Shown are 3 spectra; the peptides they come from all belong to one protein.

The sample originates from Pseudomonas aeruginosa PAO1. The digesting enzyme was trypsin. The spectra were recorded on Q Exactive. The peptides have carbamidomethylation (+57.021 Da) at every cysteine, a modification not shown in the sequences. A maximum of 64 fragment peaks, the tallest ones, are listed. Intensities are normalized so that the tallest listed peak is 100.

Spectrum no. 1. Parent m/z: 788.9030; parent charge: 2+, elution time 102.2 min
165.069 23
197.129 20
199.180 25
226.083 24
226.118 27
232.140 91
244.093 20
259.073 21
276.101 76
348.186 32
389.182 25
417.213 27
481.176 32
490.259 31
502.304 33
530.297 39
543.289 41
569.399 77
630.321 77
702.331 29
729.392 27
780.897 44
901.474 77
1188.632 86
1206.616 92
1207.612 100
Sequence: M(ox)QLSSLTAVSPVDGR (99%)
Labelled peaks: internal-PV (197.13); y2 (232.14); b2-NH3 (259.07); b2 (276.10); b3 (389.18); y5 (543.29); y6 (630.32); y7 (729.39); y9 (901.47); y12 (1188.63)

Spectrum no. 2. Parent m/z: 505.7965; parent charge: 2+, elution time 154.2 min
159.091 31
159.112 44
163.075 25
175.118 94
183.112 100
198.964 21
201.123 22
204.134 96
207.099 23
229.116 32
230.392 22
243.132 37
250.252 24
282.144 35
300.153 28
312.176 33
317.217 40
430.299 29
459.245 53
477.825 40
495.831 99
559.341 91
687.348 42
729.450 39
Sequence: (pyro)-QVAGIELLGK (99%)
Labelled peaks: a2 (183.11); y2 (204.13); b3 (282.14); internal-GIE (300.15); y3 (317.22); y4 (430.30); y5 (559.34); y7 (729.45)

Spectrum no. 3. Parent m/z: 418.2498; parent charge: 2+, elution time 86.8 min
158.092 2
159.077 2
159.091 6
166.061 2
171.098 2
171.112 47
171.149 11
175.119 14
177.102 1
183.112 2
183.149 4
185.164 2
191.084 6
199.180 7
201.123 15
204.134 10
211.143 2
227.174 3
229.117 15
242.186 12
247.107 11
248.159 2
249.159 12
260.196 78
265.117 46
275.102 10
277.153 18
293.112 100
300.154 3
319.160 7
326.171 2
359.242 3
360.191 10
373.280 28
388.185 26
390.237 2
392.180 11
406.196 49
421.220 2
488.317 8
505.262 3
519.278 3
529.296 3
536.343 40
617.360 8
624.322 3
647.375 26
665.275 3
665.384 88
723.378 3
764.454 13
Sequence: AVEYLLK (99%)
Labelled peaks: b2 (171.11); internal-LL-CO (199.18); internal-VE-CO (201.12); internal-LL (227.17); internal-VE (229.12); y2-H2O (242.19); internal-YL-CO (249.16); y2 (260.20); internal-EY-CO (265.12); internal-EY-H2O (275.10); internal-YL (277.15); internal-EY (293.11); b3 (300.15); y3 (373.28); internal-EYL-H2O (388.19); internal-YLL (390.24); internal-VEY (392.18); internal-EYL (406.20); internal-VEYL (505.26); internal-EYLL (519.28); y4 (536.34); y5-H2O (647.38); y5 (665.38); y6 (764.45)

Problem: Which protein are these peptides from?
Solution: Adenylosuccinate lyase (purB, Q9I0K9).

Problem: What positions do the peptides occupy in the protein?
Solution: MQLSSLTAVSPVDGR (1-15), AVEYLLK (95-101), QVAGIELLGK (197-206).

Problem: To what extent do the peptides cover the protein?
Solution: Out of 456 residues, 32; that is 7%.